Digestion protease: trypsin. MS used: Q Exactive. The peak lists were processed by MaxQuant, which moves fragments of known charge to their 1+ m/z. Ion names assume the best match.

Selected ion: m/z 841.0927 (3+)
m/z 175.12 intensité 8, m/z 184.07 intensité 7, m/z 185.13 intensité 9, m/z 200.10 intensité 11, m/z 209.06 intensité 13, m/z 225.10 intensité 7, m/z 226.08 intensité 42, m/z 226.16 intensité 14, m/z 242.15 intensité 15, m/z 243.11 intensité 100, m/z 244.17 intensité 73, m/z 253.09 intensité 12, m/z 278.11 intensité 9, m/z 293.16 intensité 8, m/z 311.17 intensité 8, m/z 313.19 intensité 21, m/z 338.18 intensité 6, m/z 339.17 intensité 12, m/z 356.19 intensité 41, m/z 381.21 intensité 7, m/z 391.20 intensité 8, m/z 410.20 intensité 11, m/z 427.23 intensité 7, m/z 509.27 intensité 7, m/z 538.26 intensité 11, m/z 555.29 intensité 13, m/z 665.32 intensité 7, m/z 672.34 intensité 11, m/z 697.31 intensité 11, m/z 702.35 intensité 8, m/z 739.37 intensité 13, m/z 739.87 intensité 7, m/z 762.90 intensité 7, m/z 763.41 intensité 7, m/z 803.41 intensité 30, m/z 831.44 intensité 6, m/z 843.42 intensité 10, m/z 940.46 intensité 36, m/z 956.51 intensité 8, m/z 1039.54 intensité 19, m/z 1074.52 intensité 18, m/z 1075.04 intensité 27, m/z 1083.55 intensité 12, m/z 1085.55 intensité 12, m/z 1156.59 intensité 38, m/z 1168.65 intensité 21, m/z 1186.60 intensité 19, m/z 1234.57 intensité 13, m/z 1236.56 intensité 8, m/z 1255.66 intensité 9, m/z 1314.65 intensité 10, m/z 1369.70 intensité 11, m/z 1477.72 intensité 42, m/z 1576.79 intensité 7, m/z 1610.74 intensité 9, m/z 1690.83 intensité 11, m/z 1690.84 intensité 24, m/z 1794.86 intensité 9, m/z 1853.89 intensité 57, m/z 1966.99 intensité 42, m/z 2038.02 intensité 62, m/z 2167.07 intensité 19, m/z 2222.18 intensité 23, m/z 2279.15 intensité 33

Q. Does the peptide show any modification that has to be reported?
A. Nope.

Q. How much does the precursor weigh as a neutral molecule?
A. Neutral mass = 3 × (m/z − 1.00728) = 2520.256 Da.

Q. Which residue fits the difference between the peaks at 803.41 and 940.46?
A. Between the peaks lies a gap of 137.05, matching histidine (H), for which the residue mass is 137.06.

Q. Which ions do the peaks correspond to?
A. y2 +PK 244.17, y8 803.41, y9 +H 940.46, y10 +V 1039.54, y11 +F 1186.60, y12 +Q 1314.65, y13 +Y 1477.72, y13 2+ 739.37, y14 +V 1576.79, y15 +N 1690.84, y16 +Y 1853.89, y17 +L 1966.99, y18 +A 2038.02, y19 2+ +Q 1083.55, y20 +L 2279.15, b2 +NQ 243.11, b3 +L 356.19, b5 +QA 555.29, b7 +LY 831.44, y2-H2O 226.16, y19-NH3 2+ 1075.04, b2-H2O 225.10, b2-NH3 226.08, b3-H2O 338.18, b3-NH3 339.17, b5-NH3 538.26, AL internal 185.13, QA internal 200.10, QL internal 242.15, YN internal 278.11, LQA internal 313.19, LYN internal 391.20

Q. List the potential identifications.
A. NQLQALYNVYQFVHGQMSGVPK
Certainty: very strong, 99%

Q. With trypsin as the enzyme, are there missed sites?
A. Count: 0.

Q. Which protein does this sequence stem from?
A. malate synthase (NEMVEDRAFT_v1g107098, A7S756), residues 119 to 140.